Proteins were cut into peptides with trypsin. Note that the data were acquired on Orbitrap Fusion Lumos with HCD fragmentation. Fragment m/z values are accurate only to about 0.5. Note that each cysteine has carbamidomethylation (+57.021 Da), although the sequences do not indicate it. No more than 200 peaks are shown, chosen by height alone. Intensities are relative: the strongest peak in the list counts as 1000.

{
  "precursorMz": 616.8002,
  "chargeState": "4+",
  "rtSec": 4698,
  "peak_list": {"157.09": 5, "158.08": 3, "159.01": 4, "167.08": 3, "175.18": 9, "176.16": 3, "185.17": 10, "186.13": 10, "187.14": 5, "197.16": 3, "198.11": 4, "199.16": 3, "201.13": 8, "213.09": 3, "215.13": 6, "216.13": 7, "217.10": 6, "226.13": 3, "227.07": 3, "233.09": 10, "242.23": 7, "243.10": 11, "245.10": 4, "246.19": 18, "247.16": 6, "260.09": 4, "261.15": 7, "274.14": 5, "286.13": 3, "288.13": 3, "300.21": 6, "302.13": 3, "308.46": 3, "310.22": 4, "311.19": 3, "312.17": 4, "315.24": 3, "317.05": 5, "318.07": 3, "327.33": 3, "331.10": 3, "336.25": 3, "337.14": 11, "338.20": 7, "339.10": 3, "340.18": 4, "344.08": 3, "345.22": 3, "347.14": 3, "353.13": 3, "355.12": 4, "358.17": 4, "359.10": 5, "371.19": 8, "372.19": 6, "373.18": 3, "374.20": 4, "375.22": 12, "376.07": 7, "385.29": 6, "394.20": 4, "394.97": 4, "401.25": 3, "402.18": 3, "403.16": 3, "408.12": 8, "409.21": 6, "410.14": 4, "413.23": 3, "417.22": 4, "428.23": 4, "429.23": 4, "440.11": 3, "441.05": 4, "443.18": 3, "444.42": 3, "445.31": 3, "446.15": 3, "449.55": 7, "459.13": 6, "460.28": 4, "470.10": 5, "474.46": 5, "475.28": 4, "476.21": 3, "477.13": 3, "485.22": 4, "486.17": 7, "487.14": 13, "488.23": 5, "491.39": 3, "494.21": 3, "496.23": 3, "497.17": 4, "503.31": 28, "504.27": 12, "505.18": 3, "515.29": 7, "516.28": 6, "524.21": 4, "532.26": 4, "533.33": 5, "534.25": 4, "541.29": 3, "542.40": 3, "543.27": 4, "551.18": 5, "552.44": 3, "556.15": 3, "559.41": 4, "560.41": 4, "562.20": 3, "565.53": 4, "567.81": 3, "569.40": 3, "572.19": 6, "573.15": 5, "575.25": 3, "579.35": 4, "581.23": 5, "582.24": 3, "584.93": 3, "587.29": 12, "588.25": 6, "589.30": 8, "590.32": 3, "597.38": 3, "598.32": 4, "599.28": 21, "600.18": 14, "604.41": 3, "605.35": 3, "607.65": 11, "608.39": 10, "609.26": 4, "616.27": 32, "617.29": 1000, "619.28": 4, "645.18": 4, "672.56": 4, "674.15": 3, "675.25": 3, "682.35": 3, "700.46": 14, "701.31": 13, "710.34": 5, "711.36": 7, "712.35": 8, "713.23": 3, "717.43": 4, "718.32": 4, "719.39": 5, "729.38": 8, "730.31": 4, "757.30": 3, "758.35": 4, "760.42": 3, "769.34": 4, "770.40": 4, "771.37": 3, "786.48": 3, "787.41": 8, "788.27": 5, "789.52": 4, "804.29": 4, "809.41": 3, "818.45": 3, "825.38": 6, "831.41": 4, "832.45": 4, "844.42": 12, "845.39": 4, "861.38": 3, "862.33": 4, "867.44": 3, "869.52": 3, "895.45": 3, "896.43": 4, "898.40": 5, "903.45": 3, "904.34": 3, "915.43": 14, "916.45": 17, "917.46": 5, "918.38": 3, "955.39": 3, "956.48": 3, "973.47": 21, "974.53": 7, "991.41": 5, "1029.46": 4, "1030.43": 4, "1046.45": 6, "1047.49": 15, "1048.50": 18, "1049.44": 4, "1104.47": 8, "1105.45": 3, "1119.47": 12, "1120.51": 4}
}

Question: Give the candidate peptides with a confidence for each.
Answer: KLETDISQMQGEMEDILQEAR
Estimated probability: 99%

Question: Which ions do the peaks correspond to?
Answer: 175.18 = y1, 242.23 = b2, 246.19 = y2, 371.19 = b3, 375.22 = y3, 503.31 = y4, 504.27 = y4 13C, 587.29 = b5, 700.46 = b6, 729.38 = y6, 730.31 = y6 13C, 787.41 = b7, 788.27 = b7 13C, 844.42 = y7, 845.39 = y7 13C, 915.43 = b8, 973.47 = y8, 974.53 = y8 13C, 1046.45 = b9, 1047.49 = y18++, 1104.47 = y9, 1105.45 = y9 13C

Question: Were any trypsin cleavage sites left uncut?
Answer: It contains 1, located after K1.